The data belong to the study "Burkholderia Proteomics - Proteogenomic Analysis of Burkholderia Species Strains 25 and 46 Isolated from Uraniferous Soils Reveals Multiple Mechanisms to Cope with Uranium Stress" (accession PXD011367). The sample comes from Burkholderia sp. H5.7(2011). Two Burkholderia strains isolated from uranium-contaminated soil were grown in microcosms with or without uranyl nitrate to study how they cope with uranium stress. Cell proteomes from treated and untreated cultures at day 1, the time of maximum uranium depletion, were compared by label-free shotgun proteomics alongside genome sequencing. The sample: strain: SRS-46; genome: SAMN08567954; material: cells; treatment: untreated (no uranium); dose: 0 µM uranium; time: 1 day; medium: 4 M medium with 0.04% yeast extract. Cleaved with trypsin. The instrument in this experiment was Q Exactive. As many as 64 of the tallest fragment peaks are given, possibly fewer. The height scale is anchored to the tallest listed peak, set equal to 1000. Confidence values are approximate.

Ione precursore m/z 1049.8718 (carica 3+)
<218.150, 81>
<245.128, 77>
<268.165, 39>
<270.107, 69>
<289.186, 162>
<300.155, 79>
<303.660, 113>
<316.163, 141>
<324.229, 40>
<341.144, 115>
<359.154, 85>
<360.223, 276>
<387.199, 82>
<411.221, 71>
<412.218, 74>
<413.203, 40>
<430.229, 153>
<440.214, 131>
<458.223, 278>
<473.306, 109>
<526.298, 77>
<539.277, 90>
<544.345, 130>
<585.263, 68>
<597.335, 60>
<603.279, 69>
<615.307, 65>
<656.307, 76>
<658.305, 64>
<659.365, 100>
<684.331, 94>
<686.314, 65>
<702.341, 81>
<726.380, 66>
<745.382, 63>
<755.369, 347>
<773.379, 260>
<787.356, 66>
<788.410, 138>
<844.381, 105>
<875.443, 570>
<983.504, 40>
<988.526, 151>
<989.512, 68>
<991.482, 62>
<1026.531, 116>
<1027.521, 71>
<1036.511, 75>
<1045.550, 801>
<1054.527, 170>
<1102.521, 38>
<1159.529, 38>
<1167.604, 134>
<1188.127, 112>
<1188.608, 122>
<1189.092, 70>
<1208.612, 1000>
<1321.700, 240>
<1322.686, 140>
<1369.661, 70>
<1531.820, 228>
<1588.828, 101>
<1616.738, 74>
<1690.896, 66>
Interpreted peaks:
- y2, 218.15
- y3, 289.19
- y4, 360.22
- y5, 473.31
- y6, 544.35
- y7, 659.37
- y8, 788.41
- y9, 875.44
- y10, 988.53
- y11, 1045.55
- y12, 1208.61
- y13, 1321.70
- y15, 1531.82
- b3, 300.16
- b5, 458.22
- b7, 702.34
- b8, 773.38
- b10, 983.50
- b16, 1616.74
- b5-H2O, 440.21
- b7-H2O, 684.33
- b8-H2O, 755.37
- a5, 430.23
- a8, 745.38
- PF internal, 245.13
- GPL internal, 268.17
- PFA internal, 316.16
- PLI internal, 324.23
- PLAE internal, 411.22
- PFAPL internal, 526.30
- PLAEQ internal, 539.28
- PFAPLA internal, 597.34
- PLAEQM[Oxidation] internal, 686.31
Match: AVEGTPFAPLAEQM[Oxidation]TGPLIYGISEDAIAAAK - 99%
Chemical formula: C141H223N33O46S
Monoisotopic mass: 3146.5846 Da
Error: +2.9 ppm
Intensity explained: 71%
Backbone bonds with an ion: 18 of 30
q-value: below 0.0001
Stretches of unproven order: A1-E3, G4-T5, P6-F7, P9-L10, A11-G16, P17-L18, A30-K31